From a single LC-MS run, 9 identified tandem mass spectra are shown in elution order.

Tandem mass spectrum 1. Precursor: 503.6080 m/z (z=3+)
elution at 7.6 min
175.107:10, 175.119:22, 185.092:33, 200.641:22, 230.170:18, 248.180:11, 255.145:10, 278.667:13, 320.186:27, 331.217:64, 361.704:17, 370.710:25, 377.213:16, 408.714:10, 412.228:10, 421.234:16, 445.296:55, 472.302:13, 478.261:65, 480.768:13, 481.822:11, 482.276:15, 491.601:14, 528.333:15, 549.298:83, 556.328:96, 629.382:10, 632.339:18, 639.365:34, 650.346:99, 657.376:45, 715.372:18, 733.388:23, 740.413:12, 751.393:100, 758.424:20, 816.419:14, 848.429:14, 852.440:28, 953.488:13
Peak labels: 175.119: y1 +R, 377.213: y3 +TT, 478.261: y4 +T, 549.298: y5 +A, 650.346: y6 +T, 751.393: y7 +T, 852.440: y8 +T, 953.488: y9 +T, 331.217: b1 +[+229.1629]-T, 556.328: b3 +PQ, 657.376: b4 +T, 758.424: b5 +T, 632.339: y6-H2O, 733.388: y7-H2O, 639.365: b4-H2O, 740.413: b5-H2O, 528.333: a3, 629.382: a4, 230.170: tag ion
Suggested sequence: [+229.1629]-TPQTTTTATTTR (0.99)
Theoretical neutral mass: 1507.8045 Da; Bond coverage: 9 of 11

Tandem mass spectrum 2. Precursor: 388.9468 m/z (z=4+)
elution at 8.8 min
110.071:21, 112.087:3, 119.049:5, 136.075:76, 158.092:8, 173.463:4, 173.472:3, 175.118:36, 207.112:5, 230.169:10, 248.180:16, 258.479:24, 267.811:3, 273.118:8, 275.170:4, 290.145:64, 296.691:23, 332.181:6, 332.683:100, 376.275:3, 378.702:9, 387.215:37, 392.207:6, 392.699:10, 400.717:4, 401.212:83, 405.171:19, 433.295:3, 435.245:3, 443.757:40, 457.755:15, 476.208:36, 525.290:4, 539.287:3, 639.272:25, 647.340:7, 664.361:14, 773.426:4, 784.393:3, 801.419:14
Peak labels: 175.118: y1 +R, 290.145: y2 +D, 405.171: y3 +D, 476.208: y4 +A, 639.272: y5 +Y, 275.170: b2²⁺ +[+229.1629]-YR, 664.361: b3 +D, 332.683: b3²⁺, 801.419: b4 +H, 401.212: b4²⁺, 267.811: b4³⁺, 457.755: b5²⁺ +I, 539.287: b6²⁺ +Y, 158.092: y1-NH3, 273.118: y2-NH3, 784.393: b4-NH3, 392.207: b4-H2O²⁺, 392.699: b4-NH3²⁺, 773.426: a4, 110.071: imm. H, 112.087: imm. R-NH3, 136.075: imm. Y, 230.169: tag ion
Suggested sequence: [+229.1629]-YRDHIYADDR (0.99)
Theoretical neutral mass: 1551.7633 Da; Bond coverage: 8 of 9

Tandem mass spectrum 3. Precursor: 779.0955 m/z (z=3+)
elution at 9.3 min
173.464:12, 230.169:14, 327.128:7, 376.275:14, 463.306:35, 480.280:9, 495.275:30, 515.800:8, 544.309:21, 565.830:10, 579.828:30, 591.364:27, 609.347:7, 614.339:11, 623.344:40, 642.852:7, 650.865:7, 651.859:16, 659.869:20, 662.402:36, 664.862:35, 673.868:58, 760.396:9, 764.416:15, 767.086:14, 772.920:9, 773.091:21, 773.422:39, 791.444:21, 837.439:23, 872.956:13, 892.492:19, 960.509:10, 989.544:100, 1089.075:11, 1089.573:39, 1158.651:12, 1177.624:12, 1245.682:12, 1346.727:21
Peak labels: 376.275: y1 +K[+229.1629], 463.306: y2 +S, 591.364: y3 +Q, 662.402: y4 +A, 791.444: y5 +E, 892.492: y6 +T, 989.544: y7 +P, 495.275: y7²⁺, 1177.624: y9 +ST, 480.280: b4²⁺, 515.800: b5²⁺ +A, 544.309: b6²⁺ +G, 1158.651: b7 +A, 579.828: b7²⁺, 1245.682: b8 +S, 623.344: b8²⁺, 1346.727: b9 +T, 673.868: b9²⁺, 772.920: b11²⁺ +PT, 837.439: b12²⁺ +E, 872.956: b13²⁺ +A, 614.339: b8-H2O²⁺, 664.862: b9-H2O²⁺, 773.091: precursor-H2O³⁺, 773.422: precursor-NH3³⁺, 230.169: tag ion
Suggested sequence: [+229.1629]-EK[+229.1629]ENAGASTPTEAQSK[+229.1629] (0.99)
Theoretical neutral mass: 2334.2636 Da; Bond coverage: 12 of 15

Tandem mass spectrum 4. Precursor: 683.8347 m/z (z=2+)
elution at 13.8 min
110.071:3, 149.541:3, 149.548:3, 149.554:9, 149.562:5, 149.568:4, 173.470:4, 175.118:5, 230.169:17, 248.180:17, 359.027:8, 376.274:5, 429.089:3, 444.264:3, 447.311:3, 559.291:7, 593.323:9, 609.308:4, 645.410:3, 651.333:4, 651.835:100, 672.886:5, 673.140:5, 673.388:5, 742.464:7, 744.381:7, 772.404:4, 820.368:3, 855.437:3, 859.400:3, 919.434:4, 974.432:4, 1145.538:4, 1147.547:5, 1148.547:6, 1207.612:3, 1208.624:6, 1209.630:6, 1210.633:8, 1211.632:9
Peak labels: 175.118: y1 +R, 444.264: b2 +[+229.1629]-VD, 559.291: b3 +D, 772.404: b5 +VN, 919.434: b6 +M[+15.9949], 744.381: y6-CH4SO, 974.432: y8-CH4SO, 855.437: b6-CH4SO, 651.835: precursor-CH4SO²⁺, 230.169: tag ion
Suggested sequence: [+229.1629]-VDDVNM[+15.9949]C[+57.0215]IR (0.90)
Theoretical neutral mass: 1365.6584 Da; Bond coverage: 5 of 8

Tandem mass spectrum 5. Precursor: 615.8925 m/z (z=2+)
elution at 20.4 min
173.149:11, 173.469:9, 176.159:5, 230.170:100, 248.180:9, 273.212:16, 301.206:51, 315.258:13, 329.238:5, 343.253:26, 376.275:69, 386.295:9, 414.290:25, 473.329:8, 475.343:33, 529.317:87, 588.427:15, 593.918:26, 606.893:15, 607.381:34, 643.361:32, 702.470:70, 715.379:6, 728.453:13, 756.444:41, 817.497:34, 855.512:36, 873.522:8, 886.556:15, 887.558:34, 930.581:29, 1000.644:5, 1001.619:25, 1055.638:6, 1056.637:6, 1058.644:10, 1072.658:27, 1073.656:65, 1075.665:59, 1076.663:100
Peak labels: 376.275: y1 +K[+229.1629], 475.343: y2 +V, 588.427: y3 +L, 702.470: y4 +N, 817.497: y5 +D, 930.581: y6 +I, 301.206: b1 +[+229.1629]-A, 414.290: b2 +I, 529.317: b3 +D, 643.361: b4 +N, 756.444: b5 +L, 855.512: b6 +V, 273.212: a1, 386.295: a2, 728.453: a5, 606.893: precursor-H2O²⁺, 607.381: precursor-NH3²⁺, 230.170: tag ion
Suggested sequence: [+229.1629]-AIDNLVK[+229.1629] (0.90); [+229.1629]-ALDNIVK[+229.1629] (0.10)
Theoretical neutral mass: 1229.7749 Da; Bond coverage: 6 of 6

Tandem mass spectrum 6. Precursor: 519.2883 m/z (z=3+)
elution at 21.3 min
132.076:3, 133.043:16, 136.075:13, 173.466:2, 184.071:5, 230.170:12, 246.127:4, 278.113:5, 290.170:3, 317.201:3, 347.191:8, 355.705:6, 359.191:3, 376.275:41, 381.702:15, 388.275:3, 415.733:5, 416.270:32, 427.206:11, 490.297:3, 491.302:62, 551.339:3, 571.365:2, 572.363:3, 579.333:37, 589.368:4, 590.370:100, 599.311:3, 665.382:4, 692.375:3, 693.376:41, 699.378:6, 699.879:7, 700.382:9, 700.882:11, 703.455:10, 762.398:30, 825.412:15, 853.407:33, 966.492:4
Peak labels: 376.275: y1 +K[+229.1629], 491.302: y2 +D, 590.370: y3 +V, 703.455: y4 +I, 317.201: b1 +[+229.1629]-S, 416.270: b2 +V, 579.333: b3 +Y, 693.376: b4 +N, 853.407: b5 +C[+57.0215], 966.492: b6 +I, 572.363: y3-H2O, 388.275: a2, 551.339: a3, 665.382: a4, 825.412: a5, 278.113: int. YN, 133.043: imm. C(cam), 136.075: imm. Y, 230.170: tag ion
Suggested sequence: [+229.1629]-SVYNC[+57.0215]IVDK[+229.1629] (0.99)
Theoretical neutral mass: 1554.8482 Da; Bond coverage: 8 of 8

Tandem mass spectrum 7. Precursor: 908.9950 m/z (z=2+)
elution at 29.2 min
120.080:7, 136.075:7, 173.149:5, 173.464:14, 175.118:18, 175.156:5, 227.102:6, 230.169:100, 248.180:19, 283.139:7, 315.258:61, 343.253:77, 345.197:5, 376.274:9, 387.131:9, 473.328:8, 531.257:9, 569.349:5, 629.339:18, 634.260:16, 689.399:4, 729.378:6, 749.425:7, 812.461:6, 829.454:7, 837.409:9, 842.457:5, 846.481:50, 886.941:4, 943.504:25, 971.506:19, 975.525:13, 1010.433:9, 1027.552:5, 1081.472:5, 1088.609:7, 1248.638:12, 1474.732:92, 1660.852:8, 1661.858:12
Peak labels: 175.118: y1 +R, 749.425: y6, 846.481: y7 +P, 975.525: y8 +E, 1088.609: y9 +I, 1248.638: y10 +C[+57.0215], 1474.732: y12 +PE, 343.253: b1 +[+229.1629]-I, 569.349: b3 +PE, 729.378: b4 +C[+57.0215], 842.457: b5 +I, 971.506: b6 +E, 829.454: y7-NH3, 315.258: a1, 943.504: a6, 227.102: int. PE, 283.139: int. PGQ, 387.131: int. PEC[+57.0215], 136.075: imm. Y, 230.169: tag ion
Suggested sequence: [+229.1629]-IPEC[+57.0215]IEPGQYLLR (0.99)
Theoretical neutral mass: 1815.9756 Da; Bond coverage: 7 of 12

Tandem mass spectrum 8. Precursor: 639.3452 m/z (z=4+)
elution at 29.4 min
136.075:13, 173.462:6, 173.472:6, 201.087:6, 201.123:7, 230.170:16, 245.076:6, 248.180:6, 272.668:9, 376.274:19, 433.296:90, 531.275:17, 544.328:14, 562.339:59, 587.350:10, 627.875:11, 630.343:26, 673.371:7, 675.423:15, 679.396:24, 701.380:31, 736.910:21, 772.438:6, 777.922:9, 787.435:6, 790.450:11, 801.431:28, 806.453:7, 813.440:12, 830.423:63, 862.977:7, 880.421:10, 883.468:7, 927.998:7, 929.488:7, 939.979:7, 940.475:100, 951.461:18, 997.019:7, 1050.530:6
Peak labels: 376.274: y1 +K[+229.1629], 433.296: y2 +G, 562.339: y3 +E, 675.423: y4 +L, 790.450: y5 +D, 777.922: y9²⁺, 813.440: y10²⁺ +A, 862.977: y11²⁺ +V, 531.275: b2 +[+229.1629]-WD, 630.343: b3 +V, 701.380: b4 +A, 830.423: b5 +E, 929.488: b6 +V, 679.396: b8²⁺ +AK[+229.1629], 736.910: b9²⁺ +D, 801.431: b10²⁺ +E, 940.475: b12²⁺ +YD, 997.019: b13²⁺ +L, 544.328: y3-H2O, 272.668: y3-H2O²⁺, 772.438: y5-H2O, 201.087: int. AE, 245.076: int. DE, 673.371: int. AK[+229.1629]DE, 136.075: imm. Y, 230.170: tag ion
Suggested sequence: [+229.1629]-WDVAEVAK[+229.1629]DEYDLEGK[+229.1629] (0.99)
Theoretical neutral mass: 2553.3571 Da; Bond coverage: 14 of 15

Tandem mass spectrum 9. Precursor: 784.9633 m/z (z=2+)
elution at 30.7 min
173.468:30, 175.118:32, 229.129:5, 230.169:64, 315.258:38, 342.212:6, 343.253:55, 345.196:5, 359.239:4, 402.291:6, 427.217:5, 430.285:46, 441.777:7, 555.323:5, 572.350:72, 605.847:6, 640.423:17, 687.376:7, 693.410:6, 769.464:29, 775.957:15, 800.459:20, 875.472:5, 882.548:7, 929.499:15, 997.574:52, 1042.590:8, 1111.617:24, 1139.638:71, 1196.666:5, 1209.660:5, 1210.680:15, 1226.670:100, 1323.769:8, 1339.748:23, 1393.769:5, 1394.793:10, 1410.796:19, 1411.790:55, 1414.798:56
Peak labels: 175.118: y1 +R, 359.239: y3 +LA, 572.350: y5 +NV, 687.376: y6 +D, 800.459: y7 +L, 929.499: y8 +E, 1042.590: y9 +I, 1139.638: y10 +P, 1226.670: y11 +S, 343.253: b1 +[+229.1629]-I, 430.285: b2 +S, 640.423: b4 +PI, 769.464: b5 +E, 882.548: b6 +L, 997.574: b7 +D, 1111.617: b8 +N, 1210.680: b9 +V, 1323.769: b10 +L, 1394.793: b11 +A, 229.129: y2-NH3, 342.212: y3-NH3, 555.323: y5-NH3, 315.258: a1, 402.291: a2, 775.957: precursor-H2O²⁺, 427.217: int. SPIE, 230.169: tag ion
Suggested sequence: [+229.1629]-ISPIELDNVLAR (0.99)
Theoretical neutral mass: 1567.9136 Da; Bond coverage: 11 of 11

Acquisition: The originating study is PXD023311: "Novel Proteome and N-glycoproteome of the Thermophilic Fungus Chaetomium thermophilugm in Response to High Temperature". Sample species: Thermochaetoides thermophila. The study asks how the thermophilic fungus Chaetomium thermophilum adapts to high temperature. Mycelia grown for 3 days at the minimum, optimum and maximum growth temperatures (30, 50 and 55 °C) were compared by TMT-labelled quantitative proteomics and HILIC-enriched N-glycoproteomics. Conditions of this sample: strain: CGMCC 3.17990; material: mycelium; medium: CCM medium; time: 3 days growth; temperature: 30, 50 and 55 °C mixed in one TMT set; fraction: 8. Enzyme used for proteolysis: trypsin. The peptide ions were fragmented by HCD; the mass spectrometer was Q Exactive Plus.